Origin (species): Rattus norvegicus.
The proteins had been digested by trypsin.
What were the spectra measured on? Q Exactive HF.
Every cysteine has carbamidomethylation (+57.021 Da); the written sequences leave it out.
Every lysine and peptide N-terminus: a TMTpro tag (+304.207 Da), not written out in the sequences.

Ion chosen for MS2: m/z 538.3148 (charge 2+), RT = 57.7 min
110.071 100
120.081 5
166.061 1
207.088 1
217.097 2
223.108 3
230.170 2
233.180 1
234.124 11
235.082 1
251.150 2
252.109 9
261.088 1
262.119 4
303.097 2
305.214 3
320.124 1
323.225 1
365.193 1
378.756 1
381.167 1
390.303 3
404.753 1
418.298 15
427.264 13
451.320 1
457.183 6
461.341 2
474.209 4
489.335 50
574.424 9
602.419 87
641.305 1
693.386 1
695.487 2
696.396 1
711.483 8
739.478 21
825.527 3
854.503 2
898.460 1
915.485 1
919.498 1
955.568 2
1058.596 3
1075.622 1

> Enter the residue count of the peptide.
Residues: 7.

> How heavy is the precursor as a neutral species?
1074.615 Da, where the mass equals 2 times (m/z − 1.00728).

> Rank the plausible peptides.
1. LALHNFG	high, 98%

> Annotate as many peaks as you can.
110.071 (H immonium), 120.081 (F immonium), 223.108 (y2), 234.124 (internal NF-CO), 251.150 (internal LH), 252.109 (internal HN), 262.119 (internal NF), 305.214 (whole tag), 320.124 (y3-NH3), 365.193 (internal LHN), 390.303 (a1), 418.298 (b1), 427.264 (b5^2+), 457.183 (y4-NH3), 461.341 (a2), 474.209 (y4), 489.335 (b2), 574.424 (a3), 602.419 (b3), 641.305 (y6-NH3), 711.483 (a4), 739.478 (b4), 1075.622 (prec)

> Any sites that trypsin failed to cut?
No site was missed.